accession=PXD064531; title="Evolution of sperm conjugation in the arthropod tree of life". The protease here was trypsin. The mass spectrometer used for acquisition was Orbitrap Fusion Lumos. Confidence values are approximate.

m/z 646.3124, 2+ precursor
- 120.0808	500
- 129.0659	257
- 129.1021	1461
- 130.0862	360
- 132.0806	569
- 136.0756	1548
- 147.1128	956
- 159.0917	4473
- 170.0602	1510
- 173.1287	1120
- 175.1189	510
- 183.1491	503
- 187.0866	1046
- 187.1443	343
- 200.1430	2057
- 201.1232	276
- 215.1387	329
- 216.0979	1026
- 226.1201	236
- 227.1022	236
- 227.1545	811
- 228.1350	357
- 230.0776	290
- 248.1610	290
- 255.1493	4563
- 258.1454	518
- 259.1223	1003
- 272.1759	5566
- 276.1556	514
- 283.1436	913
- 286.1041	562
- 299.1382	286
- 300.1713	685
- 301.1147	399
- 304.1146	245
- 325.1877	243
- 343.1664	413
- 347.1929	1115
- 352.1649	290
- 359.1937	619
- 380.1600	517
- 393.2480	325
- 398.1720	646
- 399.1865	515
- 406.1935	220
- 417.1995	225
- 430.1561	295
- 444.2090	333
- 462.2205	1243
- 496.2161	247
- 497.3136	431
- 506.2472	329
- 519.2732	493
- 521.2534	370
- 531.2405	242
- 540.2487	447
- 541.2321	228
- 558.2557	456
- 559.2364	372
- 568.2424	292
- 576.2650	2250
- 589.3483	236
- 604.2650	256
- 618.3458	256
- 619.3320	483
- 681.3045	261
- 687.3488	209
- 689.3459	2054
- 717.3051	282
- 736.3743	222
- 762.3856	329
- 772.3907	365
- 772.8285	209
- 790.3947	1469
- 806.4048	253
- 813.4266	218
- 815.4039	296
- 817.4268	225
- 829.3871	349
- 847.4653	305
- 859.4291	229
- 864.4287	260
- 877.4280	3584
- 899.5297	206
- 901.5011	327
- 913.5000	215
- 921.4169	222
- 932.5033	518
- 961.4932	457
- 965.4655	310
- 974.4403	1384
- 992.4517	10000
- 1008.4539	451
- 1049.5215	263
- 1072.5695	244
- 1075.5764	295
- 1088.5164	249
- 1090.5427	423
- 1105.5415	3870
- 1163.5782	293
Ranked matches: {"WLDSTLNDAEK": "near certain, 99%"}
Modified residues: none
Monoisotopic mass: 1290.6092 Da
Share of listed intensity explained: 57%
Backbone bonds with an ion: 10 of 10
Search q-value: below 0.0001
Protein match: Uncharacterized protein (g.16029, A0A1B6GEX7)
Order taken from the database: none
Fragment assignments:
ion	m/z
y1-H2O	129.1021
y1-NH3	130.0862
y1	147.1128
imm W	159.0917
internal TL-CO	187.1443
internal TL	215.1387
internal LN	228.1350
internal ND	230.0776
y2-H2O	258.1454
a2	272.1759
y2	276.1556
internal DST-H2O	286.1041
b2	300.1713
internal NDA	301.1147
internal DST	304.1146
y3	347.1929
internal LDST	417.1995
internal NDAE	430.1561
y4-H2O	444.2090
y4	462.2205
y5-H2O	558.2557
y5-NH3	559.2364
y5	576.2650
y6	689.3459
y7-H2O	772.3907
y7	790.3947
y8	877.4280
y9-H2O	974.4403
y9	992.4517
y10-NH3	1088.5164
y10	1105.5415